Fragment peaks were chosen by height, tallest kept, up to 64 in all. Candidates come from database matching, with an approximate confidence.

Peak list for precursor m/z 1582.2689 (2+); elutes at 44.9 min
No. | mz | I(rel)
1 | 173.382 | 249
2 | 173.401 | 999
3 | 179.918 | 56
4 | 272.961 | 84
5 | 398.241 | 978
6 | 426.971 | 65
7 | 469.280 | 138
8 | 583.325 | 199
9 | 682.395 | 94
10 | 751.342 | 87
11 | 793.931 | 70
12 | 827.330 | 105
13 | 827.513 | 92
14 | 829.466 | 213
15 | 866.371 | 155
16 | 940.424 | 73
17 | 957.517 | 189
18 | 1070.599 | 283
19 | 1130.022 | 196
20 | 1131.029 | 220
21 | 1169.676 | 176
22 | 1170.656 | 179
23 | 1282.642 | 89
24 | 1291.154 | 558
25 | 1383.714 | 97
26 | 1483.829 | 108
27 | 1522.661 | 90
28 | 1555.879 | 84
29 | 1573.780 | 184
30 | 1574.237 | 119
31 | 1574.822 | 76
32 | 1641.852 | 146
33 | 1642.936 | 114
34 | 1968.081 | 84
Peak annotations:
m/z 398.241: y4
m/z 469.280: y5
m/z 583.325: y6
m/z 682.395: y7
m/z 751.342: b7
m/z 829.466: y8
m/z 866.371: b8
m/z 957.517: y9
m/z 1070.599: y10
m/z 1169.676: y11
m/z 1282.642: y26-NH3(2+)
m/z 1291.154: y26(2+)
m/z 1383.714: y28(2+)
m/z 1483.829: y14
m/z 1522.661: b15
m/z 1573.780: p-NH3(2+)
First choice: FYSGQPAN(deam)GN(deam)GGEQLSATNVVIQFVNAPPGK
Conf.: favoured
Other possibilities: FYSGQPAN(deam)GNGGEQ(deam)LSATNVVIQFVNAPPGK (outside chance)
Same sequence; the site is what is uncertain.

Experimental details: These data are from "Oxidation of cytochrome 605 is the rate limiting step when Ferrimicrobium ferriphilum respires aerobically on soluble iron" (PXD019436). The sample was obtained from Ferrimicrobium acidiphilum DSM 19497. Sample details: run type: fraction series; strain: DSM 19497; material: cells; fraction: basic reverse phase fraction 02. Proteolysis: trypsin. Measured on Orbitrap Fusion (HCD).